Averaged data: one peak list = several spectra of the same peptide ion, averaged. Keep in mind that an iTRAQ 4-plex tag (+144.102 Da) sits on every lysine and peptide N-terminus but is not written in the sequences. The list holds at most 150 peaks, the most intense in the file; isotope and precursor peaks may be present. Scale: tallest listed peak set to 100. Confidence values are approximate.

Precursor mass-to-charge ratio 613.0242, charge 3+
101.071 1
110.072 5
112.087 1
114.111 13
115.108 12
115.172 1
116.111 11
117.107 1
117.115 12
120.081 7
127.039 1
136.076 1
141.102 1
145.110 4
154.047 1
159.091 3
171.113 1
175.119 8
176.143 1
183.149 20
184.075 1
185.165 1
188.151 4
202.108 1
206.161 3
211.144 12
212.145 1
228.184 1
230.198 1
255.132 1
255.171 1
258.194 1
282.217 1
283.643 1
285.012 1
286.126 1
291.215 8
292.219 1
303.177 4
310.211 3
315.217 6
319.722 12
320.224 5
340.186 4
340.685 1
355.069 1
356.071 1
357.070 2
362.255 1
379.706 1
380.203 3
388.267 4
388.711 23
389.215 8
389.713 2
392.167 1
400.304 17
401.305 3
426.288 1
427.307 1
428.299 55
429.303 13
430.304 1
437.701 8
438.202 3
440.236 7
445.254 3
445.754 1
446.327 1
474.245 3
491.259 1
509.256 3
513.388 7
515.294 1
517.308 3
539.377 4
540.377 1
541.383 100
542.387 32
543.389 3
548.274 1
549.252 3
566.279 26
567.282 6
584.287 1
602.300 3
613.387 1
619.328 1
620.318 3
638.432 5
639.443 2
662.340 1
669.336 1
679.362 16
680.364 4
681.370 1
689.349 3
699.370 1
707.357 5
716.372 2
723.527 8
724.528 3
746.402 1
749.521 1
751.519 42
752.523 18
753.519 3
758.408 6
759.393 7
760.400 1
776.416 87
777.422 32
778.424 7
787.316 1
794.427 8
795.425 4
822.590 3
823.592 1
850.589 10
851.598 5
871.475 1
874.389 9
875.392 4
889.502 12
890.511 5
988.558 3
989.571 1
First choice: LGIIPLVLPLGS(ph)HQR
Assignment confidence: 0.99
Modified residues: phosphorylation on S12; Chemical formula: C79[13C]3H142N22[15N]O22P; Matched intensity: 83%; Source protein: Schlafen family member 5 (Slfn5, Q8CBA2); Location: 484-498; Species: Mus musculus; Order taken from the database: P9-S12
Peak labels:
mz,ion
541.383,b4
776.416,y7-H3PO4
428.299,b3
751.519,b6
542.387,b4 iso1
777.422,y7-H3PO4 iso1
566.279,y5-H3PO4
388.711,y7-H3PO4++
183.149,int(IP-CO)
752.523,b6 iso1
400.304,a3
679.362,y6-H3PO4
114.111,reporter
429.303,b3 iso1
115.108,reporter
889.502,y8-H3PO4
117.115,reporter
211.144,int(IP)
116.111,reporter
850.589,b7
874.389,y7
723.527,a6
175.119,y1
437.701,y7++
389.215,y7-H3PO4++ iso1
778.424,y7-H3PO4 iso2
440.236,y3
513.388,a4
315.217,b2
567.282,y5-H3PO4 iso1
851.598,b7 iso1
638.432,b5
110.072,H immonium
890.511,y8-H3PO4 iso1
680.364,y6-H3PO4 iso1
303.177,y2
145.110,intact tag
875.392,y7 iso1
340.186,y6-H3PO4++
401.305,a3 iso1
543.389,b4 iso2
445.254,y8-H3PO4++
724.528,a6 iso1
438.202,y7++ iso1
822.590,a7
509.256,y4-H3PO4
310.211,int(PLV)
753.519,b6 iso2
639.443,b5 iso1
389.713,y7-H3PO4++ iso2
681.370,y6-H3PO4 iso2
258.194,b1
230.198,a1
823.592,a7 iso1
255.132,y4-H3PO4++
283.643,y5-H3PO4++
112.087,R-NH3 immonium
171.113,int(GI)
212.145,int(IP) iso1
445.754,y8-H3PO4++ iso1
430.304,b3 iso2
340.685,y6-H3PO4++ iso1
101.071,Q immonium
117.107,reporter

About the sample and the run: The sample was sourced from Mus musculus. Fragmentation technique: HCD.